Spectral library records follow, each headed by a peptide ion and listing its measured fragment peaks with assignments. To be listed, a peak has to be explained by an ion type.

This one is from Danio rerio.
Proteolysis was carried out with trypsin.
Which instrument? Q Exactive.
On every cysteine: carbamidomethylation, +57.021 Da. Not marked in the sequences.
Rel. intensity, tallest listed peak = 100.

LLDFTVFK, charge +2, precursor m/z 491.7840
72.081 37 imm. V
74.061 4 imm. T
84.081 3 imm. K-NH3
86.097 100 imm. L/I
88.040 1 imm. D
120.081 22 imm. F
129.102 4 y1-H2O
130.086 2 y1-NH3
147.113 3 y1
173.128 6 int(TV-CO)
199.180 14 a2
201.122 4 int(TV)
227.175 3 b2
294.180 5 y2
346.138 4 int(DFT-H2O)
364.149 2 int(DFT)
393.248 1 y3
641.366 2 y5
756.393 4 y6
Assignment confidence: probable